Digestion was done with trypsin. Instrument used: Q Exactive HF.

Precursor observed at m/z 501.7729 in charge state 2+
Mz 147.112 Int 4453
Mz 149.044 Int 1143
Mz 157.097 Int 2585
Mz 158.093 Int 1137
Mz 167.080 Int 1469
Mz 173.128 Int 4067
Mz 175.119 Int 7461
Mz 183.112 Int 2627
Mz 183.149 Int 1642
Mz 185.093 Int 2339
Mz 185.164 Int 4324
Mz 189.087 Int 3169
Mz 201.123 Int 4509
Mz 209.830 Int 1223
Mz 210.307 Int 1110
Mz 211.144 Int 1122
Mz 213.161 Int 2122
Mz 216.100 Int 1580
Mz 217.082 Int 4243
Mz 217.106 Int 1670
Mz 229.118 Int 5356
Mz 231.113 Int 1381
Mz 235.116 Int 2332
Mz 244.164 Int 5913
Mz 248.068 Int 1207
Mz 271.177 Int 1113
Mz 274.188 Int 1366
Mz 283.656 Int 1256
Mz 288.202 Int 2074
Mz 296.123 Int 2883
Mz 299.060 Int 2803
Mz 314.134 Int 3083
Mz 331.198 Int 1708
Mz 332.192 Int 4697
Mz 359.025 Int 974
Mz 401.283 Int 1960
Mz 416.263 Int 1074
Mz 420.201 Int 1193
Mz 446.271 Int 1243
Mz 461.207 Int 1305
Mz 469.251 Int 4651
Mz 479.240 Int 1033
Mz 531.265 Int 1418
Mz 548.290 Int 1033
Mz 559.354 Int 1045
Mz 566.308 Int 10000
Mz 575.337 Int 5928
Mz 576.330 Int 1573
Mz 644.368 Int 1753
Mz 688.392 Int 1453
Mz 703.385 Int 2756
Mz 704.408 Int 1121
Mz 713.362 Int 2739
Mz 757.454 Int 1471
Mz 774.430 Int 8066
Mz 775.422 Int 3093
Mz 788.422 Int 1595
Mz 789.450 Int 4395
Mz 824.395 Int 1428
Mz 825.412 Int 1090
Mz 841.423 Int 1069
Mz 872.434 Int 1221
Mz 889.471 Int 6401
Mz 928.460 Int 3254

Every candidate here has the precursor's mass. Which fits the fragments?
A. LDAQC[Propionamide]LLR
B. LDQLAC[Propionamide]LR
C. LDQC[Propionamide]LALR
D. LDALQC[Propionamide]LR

Option: A; peptide: LDAQC[Propionamide]LLR. In terms of matched b and y ions, the counts are 8 for A, 5 for B, 5 for C and 6 for D.

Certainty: 90%
What each peak is: y1-NH3+ = 158.09, y1+ = 175.12, a2+ = 201.12, b2+ = 229.12, y2-NH3+ = 271.18, y2+ = 288.20, y3+ = 401.28, y4+ = 575.34, y5+ = 703.39, y6+ = 774.43, y7-NH3+ = 872.43, y7+ = 889.47